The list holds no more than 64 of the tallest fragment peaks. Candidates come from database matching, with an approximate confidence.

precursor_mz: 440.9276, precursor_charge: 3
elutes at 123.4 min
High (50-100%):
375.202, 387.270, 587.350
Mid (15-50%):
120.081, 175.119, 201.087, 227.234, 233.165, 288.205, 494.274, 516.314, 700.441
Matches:
1. FLNFVIAEVIR	99%
Calculated monoisotopic mass: 1319.7602 Da | Mass error: +0.6 ppm | Intensity explained: 88% | Bonds covered: 7 of 10 | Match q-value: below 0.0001
Marked peaks: 120.081 Imm-F, 175.119 y1, 201.087 int(AE), 233.165 a2, 288.205 y2, 375.202 b3, 387.270 y3, 516.314 y4, 587.350 y5, 700.441 y6

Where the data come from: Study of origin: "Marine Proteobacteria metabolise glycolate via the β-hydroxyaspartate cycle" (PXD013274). Sample organism: Paracoccus denitrificans PD1222. Sample conditions: strain: PD1222; material: cells; time: mid-exponential phase; extract: SDS lysate, tryptic peptides (SP3). Proteins were digested with trypsin. These spectra were measured on Q Exactive.